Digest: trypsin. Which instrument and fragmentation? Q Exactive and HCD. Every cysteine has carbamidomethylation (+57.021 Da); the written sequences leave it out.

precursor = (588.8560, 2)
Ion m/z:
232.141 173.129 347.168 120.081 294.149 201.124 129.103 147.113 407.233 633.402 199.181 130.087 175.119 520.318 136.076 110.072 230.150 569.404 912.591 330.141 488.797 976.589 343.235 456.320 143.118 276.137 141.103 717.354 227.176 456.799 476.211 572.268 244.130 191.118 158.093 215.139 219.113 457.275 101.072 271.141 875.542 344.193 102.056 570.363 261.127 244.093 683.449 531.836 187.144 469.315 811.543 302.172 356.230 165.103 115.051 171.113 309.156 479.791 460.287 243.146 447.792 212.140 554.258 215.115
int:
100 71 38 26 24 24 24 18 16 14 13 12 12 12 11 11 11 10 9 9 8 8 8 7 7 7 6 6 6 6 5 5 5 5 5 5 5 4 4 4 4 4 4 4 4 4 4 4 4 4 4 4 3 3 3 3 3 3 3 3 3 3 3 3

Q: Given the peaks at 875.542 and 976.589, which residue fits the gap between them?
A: Gap: 101.047 | Match: threonine (T) | Residue mass: 101.048

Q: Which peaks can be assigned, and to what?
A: y1 +K at 147.113; y2 +M[+15.9949] at 294.149; y3 +I at 407.233; y4 +L at 520.318; y5 +L at 633.402; y6 +K[+114.0429] at 875.542; y7 +T at 976.589; y7²⁺ at 488.797; b2 +SL at 201.124; b3 +T at 302.172; y1-H2O at 129.103; y1-NH3 at 130.087; y2-CH4SO at 230.150; y2-H2O at 276.137; y3-CH4SO at 343.235; y4-CH4SO at 456.320; y5-CH4SO at 569.404; y6-CH4SO at 811.543; y7-CH4SO at 912.591; y7-CH4SO²⁺ at 456.799; y7-H2O²⁺ at 479.791; a2 at 173.129; internal LTK[+114.0429] at 457.275; internal K[+114.0429]LL at 469.315; internal LTK[+114.0429]L at 570.363

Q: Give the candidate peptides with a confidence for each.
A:
#1 SLTK[+114.0429]LLIM[+15.9949]K (confident)

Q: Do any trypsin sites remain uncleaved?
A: No site was missed.

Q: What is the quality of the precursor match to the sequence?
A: Theoretical m/z 588.8547; mass error +2.3 ppm.